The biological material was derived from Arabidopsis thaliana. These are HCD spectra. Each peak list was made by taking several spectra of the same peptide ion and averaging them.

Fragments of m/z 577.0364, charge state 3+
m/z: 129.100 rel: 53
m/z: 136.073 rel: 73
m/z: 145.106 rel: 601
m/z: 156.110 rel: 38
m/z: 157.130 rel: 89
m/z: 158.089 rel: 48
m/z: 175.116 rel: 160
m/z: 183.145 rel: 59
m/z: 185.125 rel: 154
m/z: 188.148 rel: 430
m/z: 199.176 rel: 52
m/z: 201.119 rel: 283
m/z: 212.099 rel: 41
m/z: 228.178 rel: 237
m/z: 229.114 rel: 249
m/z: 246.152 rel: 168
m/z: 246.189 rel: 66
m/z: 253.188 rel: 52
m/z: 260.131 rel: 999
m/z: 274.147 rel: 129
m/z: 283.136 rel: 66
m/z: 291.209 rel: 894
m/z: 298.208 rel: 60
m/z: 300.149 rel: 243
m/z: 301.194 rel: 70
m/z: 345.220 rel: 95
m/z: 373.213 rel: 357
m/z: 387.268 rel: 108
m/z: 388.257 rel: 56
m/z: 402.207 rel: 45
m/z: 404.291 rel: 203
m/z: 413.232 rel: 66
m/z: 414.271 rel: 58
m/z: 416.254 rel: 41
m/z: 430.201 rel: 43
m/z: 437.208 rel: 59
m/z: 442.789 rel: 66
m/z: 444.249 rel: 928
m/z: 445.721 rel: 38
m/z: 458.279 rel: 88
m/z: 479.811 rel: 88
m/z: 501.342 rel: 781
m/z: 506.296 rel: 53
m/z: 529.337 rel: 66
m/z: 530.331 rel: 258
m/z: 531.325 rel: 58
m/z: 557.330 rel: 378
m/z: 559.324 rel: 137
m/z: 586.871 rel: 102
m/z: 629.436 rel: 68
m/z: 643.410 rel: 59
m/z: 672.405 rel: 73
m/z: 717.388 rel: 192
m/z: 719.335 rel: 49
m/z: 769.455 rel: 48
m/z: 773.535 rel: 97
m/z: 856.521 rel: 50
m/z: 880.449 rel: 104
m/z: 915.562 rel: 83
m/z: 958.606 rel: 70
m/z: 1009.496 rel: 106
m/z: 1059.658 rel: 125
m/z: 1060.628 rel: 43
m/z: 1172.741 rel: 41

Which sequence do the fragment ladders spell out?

Given a precursor m/z of 577.0364 and a charge of 3+, the neutral mass equals 1728.087 Da.

The y-ion series, read from the C-terminus, with a start of 19.018 (water plus a proton):
y1 291.209: +272.191 = K(+144.10)
y2 404.291: +113.082 = L/I
y3 501.342: +97.051 = P
y4 773.535: +272.193 = K(+144.10)
y6 958.606: +185.071 = possibly A + N, or G + Q
y7 1059.658: +101.052 = T
y8 1172.741: +113.083 = L/I
Taking the last y ion from MH+ leaves 556.35 = a stretch that the mass alone does not identify

In the b series, reading runs from the N-terminus and begins at a proton (1.007):
b1 260.131: +259.124 = D with the terminal +144.10
b2 373.213: +113.082 = L/I
b3 444.249: +71.036 = A
b4 557.330: +113.081 = L/I

That gives (itraq4)-DLALLT[185.071 Da]K(itraq4)PLK(itraq4); these steps do not settle the rest. Any L could be I.

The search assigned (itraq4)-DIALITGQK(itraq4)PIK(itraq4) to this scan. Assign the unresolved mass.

GQ weighs 185.080, for the gap of 185.071.
Whole peptide: calculated 1728.087 Da, measured 1728.087.

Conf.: 0.99
Fragment ions: 291.209 y1, 404.291 y2, 501.342 y3, 773.535 y4, 387.268 y4++, 958.606 y6, 479.811 y6++, 1059.658 y7, 530.331 y7++, 1172.741 y8, 586.871 y8++, 643.410 y9++, 260.131 b1, 373.213 b2, 444.249 b3, 557.330 b4, 442.789 y5-NH3++, 345.220 a2, 416.254 a3, 529.337 a4, 157.130 int IA-CO, 185.125 int IA, 298.208 int IAL, 458.279 int GQK(itraq4), 559.324 int TGQK(itraq4), 145.106 intact tag